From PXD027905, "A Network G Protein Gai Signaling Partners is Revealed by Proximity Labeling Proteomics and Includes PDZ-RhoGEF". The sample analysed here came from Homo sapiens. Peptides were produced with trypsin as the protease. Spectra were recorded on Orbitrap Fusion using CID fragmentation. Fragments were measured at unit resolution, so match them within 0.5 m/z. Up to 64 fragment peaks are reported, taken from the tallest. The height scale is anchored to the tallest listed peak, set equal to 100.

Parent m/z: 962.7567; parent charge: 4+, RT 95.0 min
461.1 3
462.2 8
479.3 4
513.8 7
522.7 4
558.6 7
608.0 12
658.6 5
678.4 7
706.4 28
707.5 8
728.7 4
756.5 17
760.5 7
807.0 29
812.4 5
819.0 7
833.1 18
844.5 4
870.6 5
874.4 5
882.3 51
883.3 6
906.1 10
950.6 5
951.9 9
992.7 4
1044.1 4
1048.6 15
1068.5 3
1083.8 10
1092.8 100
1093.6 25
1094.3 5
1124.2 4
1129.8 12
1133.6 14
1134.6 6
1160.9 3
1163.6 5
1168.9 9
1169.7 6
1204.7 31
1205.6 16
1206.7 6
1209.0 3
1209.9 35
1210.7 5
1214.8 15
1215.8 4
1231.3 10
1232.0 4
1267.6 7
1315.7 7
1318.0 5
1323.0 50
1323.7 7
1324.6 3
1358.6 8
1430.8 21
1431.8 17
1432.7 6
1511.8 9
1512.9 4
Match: (+229.16)-MTPFPATSAAPEPHPSTSTAQPVTPK(+229.16)PTSQATR
Confidence: 0.99
Other candidates: n/a
Precursor mass error: -0.1 ppm
Share of listed intensity explained: 75%
Source protein: Mediator of DNA damage checkpoint protein 1 (MDC1, Q14676)
Species: Homo sapiens
Neutral mass: 3846.998 Da
Fragment assignments: 462.2: b2, 608.0: y9++, 678.4: a4, 706.4: b4, 707.5: b4 13C, 756.5: y12++, 760.5: y7, 807.0: y21+++, 833.1: b14++, 874.4: b6, 882.3: y23+++, 906.1: y24+++, 1044.1: y18++, 1048.6: y29+++, 1083.8: y19-H2O++, 1092.8: y19++, 1129.8: y31+++, 1133.6: b9, 1134.6: b9 13C, 1168.9: b21++, 1204.7: b10, 1205.6: b10 13C, 1209.9: y21++, 1214.8: y9, 1215.8: y9 13C, 1315.7: y10, 1323.0: y23++, 1430.8: b12, 1431.8: b12 13C, 1511.8: y12, 1512.9: y12 13C